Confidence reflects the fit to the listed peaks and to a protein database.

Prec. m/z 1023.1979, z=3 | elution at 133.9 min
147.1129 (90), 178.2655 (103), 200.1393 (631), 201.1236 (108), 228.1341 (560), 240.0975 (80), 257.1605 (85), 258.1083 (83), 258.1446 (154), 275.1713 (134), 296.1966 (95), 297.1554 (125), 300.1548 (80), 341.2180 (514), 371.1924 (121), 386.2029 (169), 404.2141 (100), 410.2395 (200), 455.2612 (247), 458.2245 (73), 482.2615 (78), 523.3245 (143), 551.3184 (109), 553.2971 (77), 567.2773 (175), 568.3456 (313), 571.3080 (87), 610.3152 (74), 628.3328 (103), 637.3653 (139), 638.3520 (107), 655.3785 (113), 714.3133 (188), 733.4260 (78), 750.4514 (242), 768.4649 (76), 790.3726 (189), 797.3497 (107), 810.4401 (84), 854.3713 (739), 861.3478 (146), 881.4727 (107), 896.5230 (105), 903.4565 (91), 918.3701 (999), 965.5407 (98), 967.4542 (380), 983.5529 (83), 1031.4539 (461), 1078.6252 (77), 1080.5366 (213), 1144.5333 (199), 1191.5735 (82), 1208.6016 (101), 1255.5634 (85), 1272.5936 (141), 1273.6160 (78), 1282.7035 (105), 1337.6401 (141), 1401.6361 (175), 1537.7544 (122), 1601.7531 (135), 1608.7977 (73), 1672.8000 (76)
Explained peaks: y1 +K 147.1129 | y2 +Q 275.1713 | y3 +E 404.2141 | y4 +Y 567.2773 | y5 +M[+15.9949] 714.3133 | y6 +M[+15.9949] 861.3478 | y7 +G 918.3701 | y8 +L 1031.4539 | y9 +L 1144.5333 | y10 +Q 1272.5936 | y11 +E 1401.6361 | y13 +SL 1601.7531 | y14 +A 1672.8000 | b2 +NL 228.1341 | b3 +I 341.2180 | b4 +N 455.2612 | b5 +L 568.3456 | b6 +S 655.3785 | b7 +I 768.4649 | b9 +GA 896.5230 | b10 +S 983.5529 | b13 +IAD 1282.7035 | y2-H2O 257.1605 | y2-NH3 258.1446 | y3-H2O 386.2029 | y6-CH4SO 797.3497 | y7-CH4SO 854.3713 | y8-CH4SO 967.4542 | y9-CH4SO 1080.5366 | y10-CH4SO 1208.6016 | y10-NH3 1255.5634 | y11-CH4SO 1337.6401 | y13-CH4SO 1537.7544 | y14-CH4SO 1608.7977 | b5-NH3 551.3184 | b6-H2O 637.3653 | b6-NH3 638.3520 | b7-H2O 750.4514 | b10-H2O 965.5407 | b11-H2O 1078.6252 | a2 200.1393 | internal LS 201.1236 | internal EQ-H2O 240.0975 | internal EQ 258.1083 | internal IAD 300.1548 | internal LEQ 371.1924 | internal SLEQ 458.2245
Best match: NLINLSIGASIADLASLEQLLGM[+15.9949]M[+15.9949]YEQK
ID confidence: high
Mods: oxidation on M23 and oxidation on M24
Calculated monoisotopic mass: 3066.5617 Da
Mass error: +3.3 ppm
Intensity explained: 84%
Bonds covered: 22 of 27
Protein match: Condensin complex subunit 1 (YCS4, Q06156)
Position in protein: 631-658
Organism: Saccharomyces cerevisiae
Observed mass: 3066.572 Da

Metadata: The biological source of the sample is Saccharomyces cerevisiae. Experimental condition: material: recombinant full-length Sgo1 with condensin holo-complex; treatment: BS3 crosslinking; extract: gel band, GluC then trypsin digest. Cleaved with trypsin. The peptides were measured on Orbitrap Fusion Lumos.